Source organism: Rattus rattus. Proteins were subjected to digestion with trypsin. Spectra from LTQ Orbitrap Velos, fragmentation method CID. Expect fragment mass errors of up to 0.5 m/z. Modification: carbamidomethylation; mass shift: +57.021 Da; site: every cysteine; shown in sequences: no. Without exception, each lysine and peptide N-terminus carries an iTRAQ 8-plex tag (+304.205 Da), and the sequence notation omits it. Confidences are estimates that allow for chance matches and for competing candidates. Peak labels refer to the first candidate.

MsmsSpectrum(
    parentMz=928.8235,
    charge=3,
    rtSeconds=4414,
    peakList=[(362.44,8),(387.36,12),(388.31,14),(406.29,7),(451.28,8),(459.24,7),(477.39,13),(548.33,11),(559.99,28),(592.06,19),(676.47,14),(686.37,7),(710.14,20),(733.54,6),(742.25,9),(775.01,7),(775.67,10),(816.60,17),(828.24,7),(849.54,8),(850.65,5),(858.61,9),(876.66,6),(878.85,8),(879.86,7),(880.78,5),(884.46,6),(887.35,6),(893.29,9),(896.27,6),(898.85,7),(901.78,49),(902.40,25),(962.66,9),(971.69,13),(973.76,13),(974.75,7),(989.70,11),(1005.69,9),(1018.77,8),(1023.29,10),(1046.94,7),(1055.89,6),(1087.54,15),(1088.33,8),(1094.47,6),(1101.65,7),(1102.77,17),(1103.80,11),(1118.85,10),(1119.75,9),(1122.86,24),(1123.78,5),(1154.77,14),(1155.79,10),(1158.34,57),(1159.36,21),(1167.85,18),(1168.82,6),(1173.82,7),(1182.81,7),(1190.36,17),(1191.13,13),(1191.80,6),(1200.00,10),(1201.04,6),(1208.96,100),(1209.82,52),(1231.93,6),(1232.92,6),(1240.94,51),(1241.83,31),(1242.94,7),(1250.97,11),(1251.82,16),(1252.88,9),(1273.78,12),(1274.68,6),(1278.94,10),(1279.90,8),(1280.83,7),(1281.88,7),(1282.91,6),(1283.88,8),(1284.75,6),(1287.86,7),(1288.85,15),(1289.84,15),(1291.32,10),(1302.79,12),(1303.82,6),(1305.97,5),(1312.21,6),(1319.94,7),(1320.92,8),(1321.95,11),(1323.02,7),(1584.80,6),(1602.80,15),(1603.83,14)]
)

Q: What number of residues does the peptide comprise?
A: 22 residues.

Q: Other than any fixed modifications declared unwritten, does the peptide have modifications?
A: Yes. Mods: oxidation on M20.

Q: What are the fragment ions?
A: 451.28 y3; 1182.81 y9; 592.06 y9(2+); 742.25 y12(2+); 1005.69 y17(2+); 1154.77 y20(2+); 1190.36 y21(2+); 406.29 b1; 477.39 b2; 548.33 b3; 676.47 b4; 775.67 b5; 876.66 b6; 989.70 b7; 1102.77 b8; 1173.82 b9; 1302.79 b10; 1602.80 b13; 1167.85 b19(2+); 1240.94 b20(2+); 1305.97 b21(2+); 858.61 b6-H2O; 971.69 b7-H2O; 1103.80 b8 13C; 1303.82 b10 13C; 1603.83 b13 13C

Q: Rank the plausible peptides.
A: TAAQVTLLAEQGDRLYGLEM(+15.99)ER (0.99)

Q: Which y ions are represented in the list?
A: y3, y9, y12, y17, y20 and y21.

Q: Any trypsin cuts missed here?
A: Missed after R14; count 1.

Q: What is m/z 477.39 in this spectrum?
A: mz=477.39; ion=b2; description=the first 2 residues (TA), charge 1+